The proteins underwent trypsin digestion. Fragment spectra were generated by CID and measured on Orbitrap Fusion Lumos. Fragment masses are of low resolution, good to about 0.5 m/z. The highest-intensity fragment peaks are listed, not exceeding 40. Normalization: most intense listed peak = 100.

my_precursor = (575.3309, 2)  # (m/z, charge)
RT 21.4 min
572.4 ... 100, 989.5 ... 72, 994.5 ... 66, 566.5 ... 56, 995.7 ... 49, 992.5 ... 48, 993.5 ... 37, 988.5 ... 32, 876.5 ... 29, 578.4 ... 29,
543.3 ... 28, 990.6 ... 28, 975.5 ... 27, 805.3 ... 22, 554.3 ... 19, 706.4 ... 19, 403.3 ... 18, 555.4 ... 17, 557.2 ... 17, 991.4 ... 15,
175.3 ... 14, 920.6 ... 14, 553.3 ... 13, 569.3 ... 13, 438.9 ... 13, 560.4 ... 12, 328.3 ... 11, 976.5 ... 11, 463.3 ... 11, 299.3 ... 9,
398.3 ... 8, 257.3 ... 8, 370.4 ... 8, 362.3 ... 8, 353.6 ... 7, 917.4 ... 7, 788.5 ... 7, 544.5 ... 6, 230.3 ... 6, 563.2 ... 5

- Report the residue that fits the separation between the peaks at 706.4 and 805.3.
  The match is valine (V): gap 98.9, residue mass 99.1.

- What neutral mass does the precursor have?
  Subtract 1.00728 from the m/z and multiply the result by 2: 1148.647 Da.

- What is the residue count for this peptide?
  Residue count: 9.

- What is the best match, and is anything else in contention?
  [+304.2071]-GTDAGVAVR (prob. 99%)

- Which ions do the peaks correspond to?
  y1 = 175.3, y2-NH3 = 257.3, y3-NH3 = 328.3, b1 = 362.3, b2 = 463.3, b3-H2O = 560.4, parent-H2O 2+ = 566.5, y6 = 572.4, b3 = 578.4, b5 = 706.4, y8 = 788.5, b6 = 805.3, b7 = 876.5, b8 = 975.5, b8 isotope = 976.5

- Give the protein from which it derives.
  Nondiscriminating glutamyl-tRNA synthetase EARS2, mitochondrial (EARS2, Q5JPH6), residues 30 to 38.

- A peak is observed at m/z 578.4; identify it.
  m/z 578.4 is assigned as b3, that is, the first 3 residues (GTD), charge 1+.